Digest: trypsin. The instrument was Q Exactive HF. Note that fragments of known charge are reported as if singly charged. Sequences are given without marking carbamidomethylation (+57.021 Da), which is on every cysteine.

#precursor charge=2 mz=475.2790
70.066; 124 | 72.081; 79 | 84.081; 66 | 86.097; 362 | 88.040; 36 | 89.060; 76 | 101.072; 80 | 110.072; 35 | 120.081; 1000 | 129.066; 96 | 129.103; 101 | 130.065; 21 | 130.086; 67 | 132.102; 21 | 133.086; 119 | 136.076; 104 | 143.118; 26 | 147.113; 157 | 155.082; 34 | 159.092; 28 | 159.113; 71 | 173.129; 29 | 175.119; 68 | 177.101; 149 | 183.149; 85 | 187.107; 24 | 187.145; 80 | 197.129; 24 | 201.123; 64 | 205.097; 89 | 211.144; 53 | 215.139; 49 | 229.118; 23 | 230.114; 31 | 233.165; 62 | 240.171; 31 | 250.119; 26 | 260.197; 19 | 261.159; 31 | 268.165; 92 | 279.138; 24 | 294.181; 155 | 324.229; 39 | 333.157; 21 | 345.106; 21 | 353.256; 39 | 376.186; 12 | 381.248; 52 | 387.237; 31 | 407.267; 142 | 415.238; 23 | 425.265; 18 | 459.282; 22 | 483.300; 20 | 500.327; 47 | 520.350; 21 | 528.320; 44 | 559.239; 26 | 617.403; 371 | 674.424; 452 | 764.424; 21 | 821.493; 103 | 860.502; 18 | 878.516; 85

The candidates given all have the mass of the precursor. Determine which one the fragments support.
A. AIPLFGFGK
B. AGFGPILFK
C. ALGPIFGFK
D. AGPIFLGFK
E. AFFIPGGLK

Option B: AGFGPILFK.

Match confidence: 0.99
Peak identities:
| m/z | ion |
|---|---|
| 70.066 | immonium P |
| 84.081 | immonium K-NH3 |
| 86.097 | immonium L/I |
| 101.072 | a2 |
| 120.081 | immonium F |
| 129.066 | b2 |
| 129.103 | y1-H2O |
| 130.086 | y1-NH3 |
| 147.113 | y1 |
| 155.082 | internal-GP |
| 177.101 | internal-GF-CO |
| 183.149 | internal-PI-CO |
| 205.097 | internal-GF |
| 211.144 | internal-PI |
| 233.165 | internal-LF-CO |
| 261.159 | internal-LF |
| 268.165 | internal-GPI |
| 294.181 | y2 |
| 324.229 | internal-PIL |
| 333.157 | b4 |
| 381.248 | internal-GPIL |
| 407.267 | y3 |
| 415.238 | internal-FGPI |
| 520.350 | y4 |
| 617.403 | y5 |
| 674.424 | y6 |
| 821.493 | y7 |
| 878.516 | y8 |